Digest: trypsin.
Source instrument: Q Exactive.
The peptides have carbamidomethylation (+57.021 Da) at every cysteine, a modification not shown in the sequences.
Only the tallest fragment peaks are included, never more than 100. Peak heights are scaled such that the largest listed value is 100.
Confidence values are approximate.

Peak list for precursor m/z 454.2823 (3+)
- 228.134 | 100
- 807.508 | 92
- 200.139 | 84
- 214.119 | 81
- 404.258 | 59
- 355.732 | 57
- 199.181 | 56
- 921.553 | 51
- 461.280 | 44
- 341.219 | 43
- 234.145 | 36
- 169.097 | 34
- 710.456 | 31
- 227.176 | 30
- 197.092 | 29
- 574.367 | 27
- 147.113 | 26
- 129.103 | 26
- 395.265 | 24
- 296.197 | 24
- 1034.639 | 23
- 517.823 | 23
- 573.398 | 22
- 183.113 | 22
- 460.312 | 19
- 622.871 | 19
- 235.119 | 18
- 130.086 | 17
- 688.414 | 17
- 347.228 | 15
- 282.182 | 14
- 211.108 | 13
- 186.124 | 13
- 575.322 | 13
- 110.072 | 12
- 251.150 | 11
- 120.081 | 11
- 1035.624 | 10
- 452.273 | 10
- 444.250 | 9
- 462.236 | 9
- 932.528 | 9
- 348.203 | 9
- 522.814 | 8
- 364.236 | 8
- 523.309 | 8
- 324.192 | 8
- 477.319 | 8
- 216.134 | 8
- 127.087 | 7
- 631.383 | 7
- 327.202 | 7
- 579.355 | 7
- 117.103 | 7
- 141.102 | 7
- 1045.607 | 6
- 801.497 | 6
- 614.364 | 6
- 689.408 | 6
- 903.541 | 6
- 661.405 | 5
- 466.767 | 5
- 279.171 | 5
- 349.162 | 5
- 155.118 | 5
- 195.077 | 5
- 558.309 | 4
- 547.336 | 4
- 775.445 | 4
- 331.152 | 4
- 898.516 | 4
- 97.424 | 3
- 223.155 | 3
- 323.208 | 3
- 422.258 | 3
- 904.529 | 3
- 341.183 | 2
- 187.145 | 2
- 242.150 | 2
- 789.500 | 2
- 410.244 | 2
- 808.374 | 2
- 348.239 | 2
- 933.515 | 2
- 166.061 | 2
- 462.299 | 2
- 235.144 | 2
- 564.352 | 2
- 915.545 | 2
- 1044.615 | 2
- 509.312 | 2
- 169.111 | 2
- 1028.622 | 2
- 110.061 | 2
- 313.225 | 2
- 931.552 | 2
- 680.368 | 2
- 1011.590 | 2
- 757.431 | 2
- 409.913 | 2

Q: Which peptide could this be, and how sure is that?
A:
  VNLINPHIILSK [99%]

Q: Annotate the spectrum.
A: y1 (147.113); y2 (234.145); y3 (347.228); y4 (460.312); y5 (573.398); y6 (710.456); y6^2 (355.732); y7 (807.508); y7^2 (404.258); y8 (921.553); y8^2 (461.280); y9 (1034.639); y9^2 (517.823); y10^2 (574.367); y11^2 (631.383); b2 (214.119); b3 (327.202); b10^2 (564.352); y1-18 (129.103); y1-17 (130.086); y2-18 (216.134); y7-18 (789.500); y8-18 (903.541); y8-17 (904.529); y8-18^2 (452.273); y9-17^2 (509.312); y11-17^2 (622.871); b2-17 (197.092); a2 (186.124); int LI-28 (199.181); int NL-28 (200.139); int HI-28 (223.155); int LI (227.176); int NL (228.134); int PH (235.119); int HI (251.150); int NLI (341.219); int PHI (348.203); int NPH (349.162); int HII (364.236); int HIIL (477.319); int PHIILS (661.405); Imm-H (110.072)

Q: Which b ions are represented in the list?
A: b2, b3 and b10.

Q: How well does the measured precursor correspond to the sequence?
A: From the calculated m/z, 454.2819, an error of +0.9 ppm follows.

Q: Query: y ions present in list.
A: y1, y2, y3, y4, y5, y6, y7, y8, y9, y10 and y11.

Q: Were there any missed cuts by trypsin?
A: Count: 0.